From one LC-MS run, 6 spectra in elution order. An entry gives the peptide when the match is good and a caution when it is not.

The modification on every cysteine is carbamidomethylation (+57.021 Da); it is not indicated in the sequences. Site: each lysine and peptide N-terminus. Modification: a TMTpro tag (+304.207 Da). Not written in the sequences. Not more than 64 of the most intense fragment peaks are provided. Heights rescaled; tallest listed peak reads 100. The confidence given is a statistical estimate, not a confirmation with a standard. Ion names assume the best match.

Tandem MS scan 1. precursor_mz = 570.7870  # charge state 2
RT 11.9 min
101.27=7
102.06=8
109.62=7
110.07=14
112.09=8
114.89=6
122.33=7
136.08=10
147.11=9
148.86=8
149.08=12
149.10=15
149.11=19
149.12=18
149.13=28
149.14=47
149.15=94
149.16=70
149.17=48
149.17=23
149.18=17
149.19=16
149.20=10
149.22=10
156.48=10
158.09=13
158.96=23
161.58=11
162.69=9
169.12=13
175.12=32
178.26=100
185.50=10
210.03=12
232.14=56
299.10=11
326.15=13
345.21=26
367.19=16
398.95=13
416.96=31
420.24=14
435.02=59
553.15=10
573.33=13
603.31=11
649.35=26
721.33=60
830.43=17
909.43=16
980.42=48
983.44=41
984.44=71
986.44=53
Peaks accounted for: no ion series assigned
Best match: no confident match

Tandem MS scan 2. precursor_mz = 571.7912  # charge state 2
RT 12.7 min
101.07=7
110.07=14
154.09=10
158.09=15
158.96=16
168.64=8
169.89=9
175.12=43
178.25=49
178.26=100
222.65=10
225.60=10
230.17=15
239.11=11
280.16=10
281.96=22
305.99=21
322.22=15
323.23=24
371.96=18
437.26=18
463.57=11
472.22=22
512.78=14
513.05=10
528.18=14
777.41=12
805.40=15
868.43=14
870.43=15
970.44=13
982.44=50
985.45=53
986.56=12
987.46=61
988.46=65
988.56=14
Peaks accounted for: no ion series assigned
Best match: unidentified

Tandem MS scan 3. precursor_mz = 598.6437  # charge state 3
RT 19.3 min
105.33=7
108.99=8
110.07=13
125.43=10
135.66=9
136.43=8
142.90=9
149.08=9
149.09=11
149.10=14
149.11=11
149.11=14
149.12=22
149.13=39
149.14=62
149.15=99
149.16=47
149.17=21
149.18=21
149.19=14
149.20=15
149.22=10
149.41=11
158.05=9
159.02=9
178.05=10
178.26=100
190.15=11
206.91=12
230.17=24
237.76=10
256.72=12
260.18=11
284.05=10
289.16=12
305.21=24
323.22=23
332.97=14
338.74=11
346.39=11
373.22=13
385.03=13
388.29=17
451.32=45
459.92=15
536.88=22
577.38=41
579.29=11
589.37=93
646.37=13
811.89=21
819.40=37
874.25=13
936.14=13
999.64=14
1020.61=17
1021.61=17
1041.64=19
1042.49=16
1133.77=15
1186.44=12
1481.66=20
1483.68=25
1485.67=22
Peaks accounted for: no ion series assigned
Best match: no reliable match

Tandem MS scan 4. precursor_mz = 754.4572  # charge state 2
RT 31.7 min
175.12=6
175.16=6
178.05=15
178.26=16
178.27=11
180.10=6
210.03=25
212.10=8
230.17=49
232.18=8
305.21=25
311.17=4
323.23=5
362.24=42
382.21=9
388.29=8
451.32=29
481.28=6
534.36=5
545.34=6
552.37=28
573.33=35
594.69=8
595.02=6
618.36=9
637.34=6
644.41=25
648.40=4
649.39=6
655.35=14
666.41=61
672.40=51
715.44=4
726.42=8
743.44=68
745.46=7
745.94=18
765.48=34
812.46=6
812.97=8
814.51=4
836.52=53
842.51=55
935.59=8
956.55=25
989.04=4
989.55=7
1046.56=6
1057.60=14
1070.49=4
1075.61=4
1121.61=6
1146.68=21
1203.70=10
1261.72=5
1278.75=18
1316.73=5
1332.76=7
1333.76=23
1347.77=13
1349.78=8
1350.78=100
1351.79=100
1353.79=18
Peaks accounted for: no ion series assigned
Best match: no peptide assigned

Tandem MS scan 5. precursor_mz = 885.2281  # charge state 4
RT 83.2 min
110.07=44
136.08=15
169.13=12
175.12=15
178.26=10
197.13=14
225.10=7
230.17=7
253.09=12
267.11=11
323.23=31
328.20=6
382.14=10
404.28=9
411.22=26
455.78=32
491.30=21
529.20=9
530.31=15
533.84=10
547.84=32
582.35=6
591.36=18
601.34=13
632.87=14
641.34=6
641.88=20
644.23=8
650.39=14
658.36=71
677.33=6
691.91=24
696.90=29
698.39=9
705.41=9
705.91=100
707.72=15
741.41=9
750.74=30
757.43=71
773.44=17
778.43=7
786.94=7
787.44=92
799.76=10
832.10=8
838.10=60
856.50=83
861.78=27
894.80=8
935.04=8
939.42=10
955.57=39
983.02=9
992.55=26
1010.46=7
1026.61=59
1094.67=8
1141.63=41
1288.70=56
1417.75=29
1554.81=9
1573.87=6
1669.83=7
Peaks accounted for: 175.12 -> y1; 983.02 -> y14++; 1573.87 -> b11; 856.50 -> b5-H2O; 136.08 -> imm(Y)
Best match: GNVWLIPPQTYLQAEAEEGRNMEKR
Chance of being right: 40%

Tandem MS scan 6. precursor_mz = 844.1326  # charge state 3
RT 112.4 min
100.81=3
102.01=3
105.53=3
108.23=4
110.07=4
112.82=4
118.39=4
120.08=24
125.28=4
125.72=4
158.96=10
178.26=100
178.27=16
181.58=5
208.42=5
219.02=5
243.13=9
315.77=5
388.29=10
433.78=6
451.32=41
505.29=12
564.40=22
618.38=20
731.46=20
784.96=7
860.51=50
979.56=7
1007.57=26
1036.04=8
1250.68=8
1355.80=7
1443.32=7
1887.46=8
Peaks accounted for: 451.32 -> y1; 564.40 -> y2; 505.29 -> b2; 618.38 -> b3; 731.46 -> b4; 860.51 -> b5; 1007.57 -> b6; 243.13 -> int(EL); 120.08 -> imm(F)
Best match: AELLEFLESQQENMIK
Chance of being right: 90%

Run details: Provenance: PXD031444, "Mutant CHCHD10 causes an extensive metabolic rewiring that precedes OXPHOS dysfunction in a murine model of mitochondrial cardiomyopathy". The sample originates from Mus musculus. Proteolytic enzyme: trypsin. Fragmentation: HCD; instrument: Orbitrap Fusion Lumos.